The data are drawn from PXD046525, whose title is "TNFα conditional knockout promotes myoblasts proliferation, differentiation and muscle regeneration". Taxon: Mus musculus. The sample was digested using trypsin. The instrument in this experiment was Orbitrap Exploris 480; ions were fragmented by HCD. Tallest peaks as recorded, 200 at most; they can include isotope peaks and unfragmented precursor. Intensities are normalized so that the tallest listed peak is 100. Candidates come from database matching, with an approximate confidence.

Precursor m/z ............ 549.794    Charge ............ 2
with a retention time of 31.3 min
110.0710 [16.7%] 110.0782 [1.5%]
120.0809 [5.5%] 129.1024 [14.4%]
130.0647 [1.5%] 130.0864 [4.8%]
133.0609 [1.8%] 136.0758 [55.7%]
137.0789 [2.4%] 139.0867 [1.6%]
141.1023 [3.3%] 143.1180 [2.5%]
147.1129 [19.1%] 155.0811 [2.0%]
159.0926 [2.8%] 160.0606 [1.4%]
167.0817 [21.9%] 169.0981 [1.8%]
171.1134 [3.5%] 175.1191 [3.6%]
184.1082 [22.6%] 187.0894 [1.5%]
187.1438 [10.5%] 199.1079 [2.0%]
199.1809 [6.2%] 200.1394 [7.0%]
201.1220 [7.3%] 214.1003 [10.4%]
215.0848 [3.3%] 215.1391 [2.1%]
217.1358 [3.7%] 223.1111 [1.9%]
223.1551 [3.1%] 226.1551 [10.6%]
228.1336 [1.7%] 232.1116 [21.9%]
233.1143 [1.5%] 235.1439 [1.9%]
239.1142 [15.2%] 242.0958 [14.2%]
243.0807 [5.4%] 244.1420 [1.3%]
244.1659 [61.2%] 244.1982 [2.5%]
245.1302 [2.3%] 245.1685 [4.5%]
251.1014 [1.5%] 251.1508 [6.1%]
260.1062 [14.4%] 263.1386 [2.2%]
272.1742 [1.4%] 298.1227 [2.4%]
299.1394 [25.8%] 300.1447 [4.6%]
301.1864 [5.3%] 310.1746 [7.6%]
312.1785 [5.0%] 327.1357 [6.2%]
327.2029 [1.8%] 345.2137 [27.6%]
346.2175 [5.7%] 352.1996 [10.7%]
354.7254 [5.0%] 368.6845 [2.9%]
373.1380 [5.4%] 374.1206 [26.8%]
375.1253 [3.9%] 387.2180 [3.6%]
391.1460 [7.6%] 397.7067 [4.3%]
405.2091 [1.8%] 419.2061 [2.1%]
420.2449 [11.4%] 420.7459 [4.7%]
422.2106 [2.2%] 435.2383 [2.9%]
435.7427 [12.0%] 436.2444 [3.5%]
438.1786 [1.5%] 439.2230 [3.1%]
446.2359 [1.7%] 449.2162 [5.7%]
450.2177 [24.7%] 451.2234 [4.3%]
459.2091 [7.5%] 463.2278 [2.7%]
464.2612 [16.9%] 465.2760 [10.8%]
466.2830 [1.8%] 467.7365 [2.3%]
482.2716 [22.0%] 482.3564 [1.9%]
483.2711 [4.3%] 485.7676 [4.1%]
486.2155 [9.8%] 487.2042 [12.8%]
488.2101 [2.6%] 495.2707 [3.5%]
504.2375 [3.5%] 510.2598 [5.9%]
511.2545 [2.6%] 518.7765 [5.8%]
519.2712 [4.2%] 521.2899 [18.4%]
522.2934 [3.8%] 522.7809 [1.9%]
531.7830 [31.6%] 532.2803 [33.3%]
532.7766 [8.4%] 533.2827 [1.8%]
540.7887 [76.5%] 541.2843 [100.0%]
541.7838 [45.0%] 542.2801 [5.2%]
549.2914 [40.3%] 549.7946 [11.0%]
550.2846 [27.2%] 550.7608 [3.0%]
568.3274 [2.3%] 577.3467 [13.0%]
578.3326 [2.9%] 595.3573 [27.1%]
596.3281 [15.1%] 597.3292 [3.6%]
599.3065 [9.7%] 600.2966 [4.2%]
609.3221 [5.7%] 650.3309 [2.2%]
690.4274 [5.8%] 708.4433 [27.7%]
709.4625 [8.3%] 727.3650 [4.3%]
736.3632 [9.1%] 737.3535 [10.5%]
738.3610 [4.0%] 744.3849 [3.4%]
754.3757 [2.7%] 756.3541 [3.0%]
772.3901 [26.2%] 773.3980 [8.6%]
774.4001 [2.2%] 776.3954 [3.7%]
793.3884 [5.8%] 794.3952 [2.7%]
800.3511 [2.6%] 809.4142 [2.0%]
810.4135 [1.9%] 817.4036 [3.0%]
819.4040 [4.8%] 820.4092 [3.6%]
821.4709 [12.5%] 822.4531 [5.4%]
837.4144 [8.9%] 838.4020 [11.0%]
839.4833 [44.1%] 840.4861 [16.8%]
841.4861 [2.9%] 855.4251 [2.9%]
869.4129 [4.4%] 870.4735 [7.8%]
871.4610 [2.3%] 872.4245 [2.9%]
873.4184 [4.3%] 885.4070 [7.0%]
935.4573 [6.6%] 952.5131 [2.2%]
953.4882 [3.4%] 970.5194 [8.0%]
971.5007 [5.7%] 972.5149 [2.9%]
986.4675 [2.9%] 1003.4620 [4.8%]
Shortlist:
1. QMMLIHTPK	firm
Elemental formula: C48H83N13O12S2; Calculated monoisotopic mass: 1097.5726 Da; Intensity explained: 56%; Bond coverage: 8 of 8; Precursor neutral mass: 1097.573 Da; Order not fixed by the main ion series: none
Fragment matches: {"110.0710": "immonium H", "129.1024": "y(1)-H2O", "130.0864": "y(1)-NH3", "147.1129": "y(1)", "171.1134": "TP-CO internal", "199.1079": "TP internal", "217.1358": "ML-CO internal", "223.1551": "IH-CO internal", "226.1551": "y(2)-H2O", "232.1116": "a(2)", "233.1143": "a(2) isotope", "239.1142": "HT internal", "242.0958": "b(2)-H2O", "243.0807": "b(2)-NH3", "244.1659": "y(2)", "245.1302": "ML internal", "245.1685": "y(2) isotope", "251.1508": "IH internal", "260.1062": "b(2)", "327.2029": "y(3)-H2O", "345.2137": "y(3)", "346.2175": "y(3) isotope", "352.1996": "IHT internal", "354.7254": "y(6)++", "368.6845": "b(6)-H2O++", "373.1380": "b(3)-H2O", "374.1206": "b(3)-NH3", "375.1253": "b(3)-NH3 isotope", "391.1460": "b(3)", "419.2061": "b(7)-H2O++", "420.2449": "y(7)++", "420.7459": "y(7)++ isotope", "464.2612": "y(4)-H2O", "467.7365": "b(8)-H2O++", "482.2716": "y(4)", "483.2711": "y(4) isotope", "485.7676": "y(8)++", "486.2155": "b(4)-H2O", "487.2042": "b(4)-NH3", "488.2101": "b(4)-NH3 isotope", "504.2375": "b(4)", "540.7887": "precursor-H2O++", "541.2843": "precursor-NH3++", "541.7838": "precursor-NH3++ isotope", "549.7946": "precursor++", "577.3467": "y(5)-H2O", "578.3326": "y(5)-NH3", "595.3573": "y(5)", "599.3065": "b(5)-H2O", "600.2966": "b(5)-NH3", "690.4274": "y(6)-H2O", "708.4433": "y(6)", "736.3632": "b(6)-H2O", "737.3535": "b(6)-NH3", "738.3610": "b(6)-NH3 isotope", "754.3757": "b(6)", "821.4709": "y(7)-H2O", "822.4531": "y(7)-NH3", "837.4144": "b(7)-H2O", "838.4020": "b(7)-NH3", "839.4833": "y(7)", "840.4861": "y(7) isotope", "841.4861": "y(7) 2nd isotope", "855.4251": "b(7)", "935.4573": "b(8)-NH3", "952.5131": "y(8)-H2O", "953.4882": "y(8)-NH3", "970.5194": "y(8)"}